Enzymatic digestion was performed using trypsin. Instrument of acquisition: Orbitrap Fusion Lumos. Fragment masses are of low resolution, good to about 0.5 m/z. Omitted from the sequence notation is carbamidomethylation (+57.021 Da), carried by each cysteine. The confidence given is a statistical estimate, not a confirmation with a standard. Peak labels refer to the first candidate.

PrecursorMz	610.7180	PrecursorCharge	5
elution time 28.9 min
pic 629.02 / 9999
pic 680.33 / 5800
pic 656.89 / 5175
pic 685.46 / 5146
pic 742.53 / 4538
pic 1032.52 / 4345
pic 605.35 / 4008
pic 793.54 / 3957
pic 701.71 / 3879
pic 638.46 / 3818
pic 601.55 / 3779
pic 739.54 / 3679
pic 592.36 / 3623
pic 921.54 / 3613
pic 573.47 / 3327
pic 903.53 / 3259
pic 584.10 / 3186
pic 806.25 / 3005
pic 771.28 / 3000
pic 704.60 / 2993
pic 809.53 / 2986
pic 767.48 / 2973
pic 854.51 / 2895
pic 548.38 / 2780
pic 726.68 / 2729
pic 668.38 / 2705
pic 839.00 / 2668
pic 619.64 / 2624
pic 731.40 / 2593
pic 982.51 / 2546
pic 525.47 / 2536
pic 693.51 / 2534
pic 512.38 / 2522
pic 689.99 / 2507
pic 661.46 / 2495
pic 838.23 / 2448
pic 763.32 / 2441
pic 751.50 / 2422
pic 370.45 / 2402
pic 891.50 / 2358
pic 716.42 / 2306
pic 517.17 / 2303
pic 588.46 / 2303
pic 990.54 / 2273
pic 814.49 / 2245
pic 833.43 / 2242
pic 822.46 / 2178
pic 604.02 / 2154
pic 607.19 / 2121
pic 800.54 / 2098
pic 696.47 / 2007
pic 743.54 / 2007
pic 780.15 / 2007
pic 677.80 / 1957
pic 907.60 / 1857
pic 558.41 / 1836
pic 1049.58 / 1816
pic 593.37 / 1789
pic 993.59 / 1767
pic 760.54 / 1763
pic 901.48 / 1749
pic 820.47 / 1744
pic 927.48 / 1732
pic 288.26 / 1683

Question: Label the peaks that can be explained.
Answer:
512.38 y4
668.38 y6 +GV
739.54 y7 +A
370.45 y7(2+)
854.51 y8 +D
982.51 y9 +Q
584.10 y11(2+) +AL
619.64 y12(2+) +A
993.59 y19(2+)
525.47 b6
638.46 b7 +I
751.50 b8 +I
822.46 b9 +A
833.43 b18(2+)
605.35 b19(3+) +F
629.02 b20(3+) +A
771.28 b24(3+)
548.38 y15(3+) or y10(2+)

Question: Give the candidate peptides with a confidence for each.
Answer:
* MGHAGAIIAGGKGTADEKFAALQDAGVHTVR (prob. 0.99)